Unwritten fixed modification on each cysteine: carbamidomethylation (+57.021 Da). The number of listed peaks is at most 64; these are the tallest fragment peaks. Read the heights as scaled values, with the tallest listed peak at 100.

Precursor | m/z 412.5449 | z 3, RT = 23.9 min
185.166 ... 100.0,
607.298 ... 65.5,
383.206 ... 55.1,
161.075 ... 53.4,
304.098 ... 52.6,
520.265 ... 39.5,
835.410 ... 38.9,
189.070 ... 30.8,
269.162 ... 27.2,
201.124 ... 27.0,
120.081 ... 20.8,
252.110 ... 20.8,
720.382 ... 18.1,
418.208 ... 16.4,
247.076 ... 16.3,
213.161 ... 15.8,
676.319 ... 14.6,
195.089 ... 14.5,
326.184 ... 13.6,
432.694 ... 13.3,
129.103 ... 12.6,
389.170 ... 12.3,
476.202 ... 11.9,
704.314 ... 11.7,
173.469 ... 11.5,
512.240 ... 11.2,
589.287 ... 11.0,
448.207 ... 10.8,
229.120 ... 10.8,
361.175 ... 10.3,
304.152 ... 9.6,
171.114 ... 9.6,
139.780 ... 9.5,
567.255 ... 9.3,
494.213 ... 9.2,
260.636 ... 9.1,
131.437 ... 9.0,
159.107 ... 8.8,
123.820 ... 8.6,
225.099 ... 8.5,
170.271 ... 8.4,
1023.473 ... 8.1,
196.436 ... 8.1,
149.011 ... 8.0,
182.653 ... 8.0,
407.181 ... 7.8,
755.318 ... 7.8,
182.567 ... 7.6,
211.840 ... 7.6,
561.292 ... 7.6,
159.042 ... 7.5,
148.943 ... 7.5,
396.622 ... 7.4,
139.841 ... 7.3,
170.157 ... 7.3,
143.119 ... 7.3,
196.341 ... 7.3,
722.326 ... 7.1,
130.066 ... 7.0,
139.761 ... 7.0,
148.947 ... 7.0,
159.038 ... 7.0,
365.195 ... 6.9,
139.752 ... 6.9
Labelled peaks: y2 +HL 269.162 | y3 +G 326.184 | y4 +G 383.206 | y5 +H 520.265 | y5++ 260.636 | y6 +S 607.298 | y6++ 304.152 | y7 +L 720.382 | y8 +D 835.410 | y8++ 418.208 | y10 +GM 1023.473 | y10++ 512.240 | b2 +VL 213.161 | y4-H2O 365.195 | y6-H2O 589.287 | a2 185.166 | int. LG-CO 143.119 | int. GM-CO 161.075 | int. LG 171.114 | int. GM 189.070 | int. HG 195.089 | int. LS 201.124 | int. SH 225.099 | int. DL 229.120 | int. MD 247.076 | int. HGG 252.110 | int. GMD 304.098 | int. HGGH 389.170
Possible identities:
- VLGMDLSHGGHL, probability 99%
Formula: C53H86N16O16S
Monoisotopic mass: 1234.6128 Da
Mass error: +0.0 ppm
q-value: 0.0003
Source protein: Serine hydroxymethyltransferase (glyA, A0A2C9CE24)
Position in protein: 112-123
Precursor neutral mass: 1234.613 Da
Order taken from the database: V1-L2, G3-M4, H11-L12

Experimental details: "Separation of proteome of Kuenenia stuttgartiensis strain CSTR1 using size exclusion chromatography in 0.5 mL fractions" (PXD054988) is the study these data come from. Material from Candidatus Kuenenia stuttgartensis was analysed. Sample conditions: run type: fraction series; strain: CSTR1; material: cell extract; extract: size exclusion fraction F18 (0.5 mL); fraction: F18. Enzyme: trypsin. Instrument: Orbitrap Fusion, HCD.